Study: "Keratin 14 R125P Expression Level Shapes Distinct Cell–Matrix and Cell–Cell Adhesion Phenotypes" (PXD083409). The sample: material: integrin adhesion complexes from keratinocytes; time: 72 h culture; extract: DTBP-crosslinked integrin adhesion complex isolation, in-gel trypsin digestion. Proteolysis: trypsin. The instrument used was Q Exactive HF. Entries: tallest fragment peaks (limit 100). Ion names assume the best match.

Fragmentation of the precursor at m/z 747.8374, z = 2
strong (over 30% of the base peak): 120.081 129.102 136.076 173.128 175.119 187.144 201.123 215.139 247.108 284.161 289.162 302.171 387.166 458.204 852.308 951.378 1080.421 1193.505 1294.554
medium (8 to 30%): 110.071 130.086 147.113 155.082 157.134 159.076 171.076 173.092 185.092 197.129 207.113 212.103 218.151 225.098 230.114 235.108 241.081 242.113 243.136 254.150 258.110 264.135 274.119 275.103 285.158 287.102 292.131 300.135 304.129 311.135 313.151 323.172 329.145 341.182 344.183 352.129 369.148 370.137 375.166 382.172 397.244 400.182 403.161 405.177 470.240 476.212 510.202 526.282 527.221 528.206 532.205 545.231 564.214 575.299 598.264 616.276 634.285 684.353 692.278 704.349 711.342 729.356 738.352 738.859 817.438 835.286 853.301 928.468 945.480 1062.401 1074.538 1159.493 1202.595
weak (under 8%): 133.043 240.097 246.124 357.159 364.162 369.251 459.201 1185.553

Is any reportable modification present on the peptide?
Yes, namely carbamidomethylation on C7 and carbamidomethylation on C9.

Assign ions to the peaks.
175.119 y1 +R, 289.162 y2 +N, 692.278 y5 +QC[Carbamidomethyl]D, 852.308 y6 +C[Carbamidomethyl], 951.378 y7 +V, 1080.421 y8 +E, 1193.505 y9 +L, 1294.554 y10 +T, 201.123 b2 +SL, 302.171 b3 +T, 387.166 y3-NH3, 835.286 y6-NH3, 1062.401 y8-H2O, 532.205 y8-NH3²⁺, 284.161 b3-H2O, 397.244 b4-H2O, 526.282 b5-H2O, 173.128 a2, 344.183 TLE internal, 133.043 imm. C(cam)

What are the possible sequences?
SLTLEVC[Carbamidomethyl]QC[Carbamidomethyl]DNR
Conf.: 99%
Could also be: none

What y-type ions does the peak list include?
y1, y2, y5, y6, y7, y8, y9 and y10.

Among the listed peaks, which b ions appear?
b2 and b3.